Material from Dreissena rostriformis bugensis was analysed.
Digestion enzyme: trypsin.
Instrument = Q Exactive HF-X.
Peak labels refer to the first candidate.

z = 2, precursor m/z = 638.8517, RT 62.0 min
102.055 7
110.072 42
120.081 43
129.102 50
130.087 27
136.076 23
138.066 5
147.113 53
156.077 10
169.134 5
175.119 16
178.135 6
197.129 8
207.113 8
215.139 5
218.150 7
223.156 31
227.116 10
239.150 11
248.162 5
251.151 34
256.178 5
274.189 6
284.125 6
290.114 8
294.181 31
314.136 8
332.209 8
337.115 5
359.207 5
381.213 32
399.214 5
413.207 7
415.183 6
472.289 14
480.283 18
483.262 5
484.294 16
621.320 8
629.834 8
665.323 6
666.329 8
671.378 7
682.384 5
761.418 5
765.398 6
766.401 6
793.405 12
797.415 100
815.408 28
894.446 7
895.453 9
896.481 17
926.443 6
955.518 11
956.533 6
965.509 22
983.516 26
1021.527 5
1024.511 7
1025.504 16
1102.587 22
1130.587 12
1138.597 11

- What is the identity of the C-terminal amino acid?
  K = lysine.

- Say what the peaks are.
  E immonium = 102.055, F immonium = 120.081, y1-H2O = 129.102, y1-NH3 = 130.087, y1 = 147.113, b2-NH3 = 239.150, b2 = 256.178, y2 = 294.181, int(PTD) = 314.136, y3 = 381.213, b7++ = 399.214, y4 = 480.283, b9-H2O++ = 483.262, b4 = 484.294, precursor-H2O++ = 629.834, b6 = 682.384, y7 = 793.405, b7 = 797.415, b8 = 896.481, a9 = 955.518, b9-H2O = 965.509, b9 = 983.516, y9 = 1021.527, a10 = 1102.587, b10 = 1130.587

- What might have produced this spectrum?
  {"VRVEPTDVSFK": "90%"}

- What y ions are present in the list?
  y1, y2, y3, y4, y7 and y9.

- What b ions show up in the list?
  b2, b4, b6, b7, b8, b9 and b10.

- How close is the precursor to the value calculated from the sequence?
  Calculation gives m/z 638.8484, hence an error of +5.1 ppm.